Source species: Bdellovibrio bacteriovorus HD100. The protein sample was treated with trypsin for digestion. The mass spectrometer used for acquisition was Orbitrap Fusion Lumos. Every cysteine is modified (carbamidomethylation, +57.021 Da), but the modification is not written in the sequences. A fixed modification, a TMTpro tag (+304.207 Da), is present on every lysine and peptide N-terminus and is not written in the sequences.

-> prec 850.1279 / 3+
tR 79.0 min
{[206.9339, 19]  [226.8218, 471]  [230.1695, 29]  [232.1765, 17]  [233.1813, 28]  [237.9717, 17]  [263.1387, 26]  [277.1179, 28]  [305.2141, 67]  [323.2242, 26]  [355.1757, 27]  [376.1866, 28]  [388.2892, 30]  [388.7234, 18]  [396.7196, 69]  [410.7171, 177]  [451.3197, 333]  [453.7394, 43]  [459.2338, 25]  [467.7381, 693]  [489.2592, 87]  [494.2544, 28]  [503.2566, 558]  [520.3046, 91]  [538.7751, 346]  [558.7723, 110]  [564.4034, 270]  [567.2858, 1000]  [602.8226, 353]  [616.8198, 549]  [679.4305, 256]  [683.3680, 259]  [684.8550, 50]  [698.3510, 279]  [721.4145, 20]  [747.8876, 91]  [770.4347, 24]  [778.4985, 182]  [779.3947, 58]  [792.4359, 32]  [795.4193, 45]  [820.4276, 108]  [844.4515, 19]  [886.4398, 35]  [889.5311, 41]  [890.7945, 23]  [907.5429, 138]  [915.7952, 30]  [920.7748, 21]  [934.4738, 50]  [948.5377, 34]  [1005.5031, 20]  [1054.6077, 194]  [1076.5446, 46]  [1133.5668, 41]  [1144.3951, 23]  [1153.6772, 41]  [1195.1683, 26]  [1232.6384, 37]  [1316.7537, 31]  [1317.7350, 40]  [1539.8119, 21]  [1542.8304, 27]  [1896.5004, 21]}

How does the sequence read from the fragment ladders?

Precursor at m/z 850.1279 and 3+, hence neutral mass 2547.362 Da.

We read the y series from the C-terminus, starting from water plus a proton (19.018):
y1 451.3197: +432.3019 = K(+304.21)
y2 564.4034: +113.0837 = L/I
y3 679.4305: +115.0271 = D
y4 778.4985: +99.0680 = V
y5 907.5429: +129.0444 = E
y6 1054.6077: +147.0648 = F
y7 1153.6772: +99.0695 = V
Last y -> MH+ (whole peptide): 1394.69 = a gap that this step does not resolve

b ladder, read from the N-terminal end, beginning with a proton (1.007):
b2 520.3046: +519.2973 = a gap consistent with N + T, or Q + S, after taking off the terminal +304.21
b3 683.3680: +163.0634 = Y
b4 820.4276: +137.0596 = H
b5 934.4738: +114.0462 = N
b6 1005.5031: +71.0293 = A
b7 1076.5446: +71.0415 = A
b8 1133.5668: +57.0222 = G
b9 1232.6384: +99.0716 = V

Across the two ladders, b 1232.6384 to the complement of y 1153.6772: 163.06 = Y

What the steps support is <gap 519.2973>YHNAAGVYVFEVDLK; they leave the rest open. Read L as L or I.

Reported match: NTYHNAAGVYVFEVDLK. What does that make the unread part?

(tmtpro)-NT weighs 519.298, for the gap of 519.2973.
Whole peptide: calculated 2547.362 Da, measured 2547.362.

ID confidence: very high
Interpreted peaks: b_8^2 567.2858, b_5^2 467.7381, b_6^2 503.2566, b_9^2 616.8198, b_7^2 538.7751, y_1 451.3197, b_10^2 698.3510, y_2 564.4034, b_3 683.3680, y_3 679.4305, y_6 1054.6077, y_4 778.4985, b_4^2 410.7171, y_5 907.5429, b_8-17^2 558.7723, b_4 820.4276, b_2 520.3046, b_11^2 747.8876, whole tag 305.2141, b_5 934.4738, b_7 1076.5446, b_8 1133.5668, y_7 1153.6772, y_5-18 889.5311, b_9 1232.6384, a_4 792.4359, internal FE 277.1179, b_6-18^2 494.2544, internal VFE 376.1866, internal VY 263.1387, b_6 1005.5031, p-17^3 844.4515